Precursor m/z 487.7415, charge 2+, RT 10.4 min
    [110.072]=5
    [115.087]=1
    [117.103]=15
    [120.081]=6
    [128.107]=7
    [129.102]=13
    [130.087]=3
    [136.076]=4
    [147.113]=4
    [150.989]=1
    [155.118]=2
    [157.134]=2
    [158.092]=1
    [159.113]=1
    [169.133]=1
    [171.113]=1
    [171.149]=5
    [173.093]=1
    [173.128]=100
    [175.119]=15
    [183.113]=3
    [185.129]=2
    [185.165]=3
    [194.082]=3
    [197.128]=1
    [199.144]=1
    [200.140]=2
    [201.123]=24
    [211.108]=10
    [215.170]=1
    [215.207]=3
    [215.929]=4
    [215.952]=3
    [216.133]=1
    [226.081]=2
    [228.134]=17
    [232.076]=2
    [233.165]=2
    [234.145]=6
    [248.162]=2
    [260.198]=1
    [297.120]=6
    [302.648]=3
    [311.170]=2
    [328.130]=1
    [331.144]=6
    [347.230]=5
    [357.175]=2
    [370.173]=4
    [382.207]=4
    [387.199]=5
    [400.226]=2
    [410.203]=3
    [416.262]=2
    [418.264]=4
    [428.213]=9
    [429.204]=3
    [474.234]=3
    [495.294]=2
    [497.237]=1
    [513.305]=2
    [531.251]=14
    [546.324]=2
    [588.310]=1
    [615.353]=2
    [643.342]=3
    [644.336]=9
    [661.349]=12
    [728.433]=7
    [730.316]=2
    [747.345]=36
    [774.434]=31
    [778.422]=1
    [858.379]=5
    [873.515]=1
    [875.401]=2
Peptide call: VQCLGSPDR
Confidence: 99%
Mods: none | Elemental formula: C39H67N13O14S | Monoisotopic mass: 973.4651 Da | Matched intensity: 28% | Bond coverage: 7 of 8
Matched peaks: 158.092 = y1-NH3; 175.119 = y1; 200.140 = a2; 211.108 = b2-NH3; 228.134 = b2; 331.144 = b3; 370.173 = y3-NH3; 387.199 = y3; 429.204 = y8-H2O²⁺; 474.234 = y4; 531.251 = y5; 644.336 = y6; 730.316 = y7-NH3; 747.345 = y7; 858.379 = y8-NH3; 875.401 = y8

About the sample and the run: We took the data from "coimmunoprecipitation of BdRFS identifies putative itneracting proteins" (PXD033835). This sample is of Brachypodium distachyon origin. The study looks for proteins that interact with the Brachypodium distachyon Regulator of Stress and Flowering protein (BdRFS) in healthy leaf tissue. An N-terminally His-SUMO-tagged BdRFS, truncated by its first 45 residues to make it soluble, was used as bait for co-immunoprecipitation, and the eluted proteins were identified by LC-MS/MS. The sample: material: leaf; health: healthy; extract: co-immunoprecipitation eluate, in-gel trypsin digest. The digestion used trypsin. Instrument used: Q Exactive HF. Fragmentation used: HCD.